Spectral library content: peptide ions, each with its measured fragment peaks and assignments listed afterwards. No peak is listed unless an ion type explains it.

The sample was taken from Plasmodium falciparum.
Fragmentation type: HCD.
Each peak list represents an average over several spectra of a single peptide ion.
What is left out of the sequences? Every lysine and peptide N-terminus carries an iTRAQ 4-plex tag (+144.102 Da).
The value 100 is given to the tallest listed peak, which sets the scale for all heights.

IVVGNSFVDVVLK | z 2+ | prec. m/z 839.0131
145.108	67	intact tag
230.198	27	a1
258.194	74	b1
291.215	100	y1
329.267	10	a2
357.262	92	b2
404.299	96	y2
428.336	16	a3
456.331	51	b3
503.368	52	y3
513.352	21	b4
602.437	48	y4
627.396	20	b5
696.417	10	b6-H2O
714.428	19	b6
717.464	29	y5
816.535	17	y6
843.485	10	b7-H2O
861.497	10	b7
960.567	9	b8
963.601	13	y7
1050.634	16	y8
1075.592	21	b9
1164.675	13	y9
1174.659	9	b10
1221.697	41	y10
1320.766	26	y11
1419.834	15	y12
Match probability: 99%